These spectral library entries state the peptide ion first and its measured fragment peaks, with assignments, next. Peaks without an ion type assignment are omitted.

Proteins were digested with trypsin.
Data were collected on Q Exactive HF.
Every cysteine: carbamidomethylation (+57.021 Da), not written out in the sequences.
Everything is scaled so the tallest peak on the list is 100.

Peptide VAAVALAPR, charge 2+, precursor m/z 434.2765
    70.066 [14] [immonium P]
    72.082 [100] [immonium V]
    86.097 [14] [immonium L/I]
    143.118 [46] [a2]
    169.098 [2] [int AP]
    171.113 [68] [b2]
    175.119 [11] [y1]
    228.650 [9] [y4^2+]
    242.151 [11] [b3]
    264.169 [4] [y5^2+]
    282.182 [2] [int LAP]
    313.188 [6] [int AAVA]
    313.224 [2] [a4]
    341.220 [2] [b4]
    353.220 [2] [int ALAP]
    439.267 [6] [y4-17]
    456.294 [28] [y4]
    527.331 [20] [y5]
    697.438 [27] [y7]
    768.475 [11] [y8]
Assignment confidence: fairly confident, 90%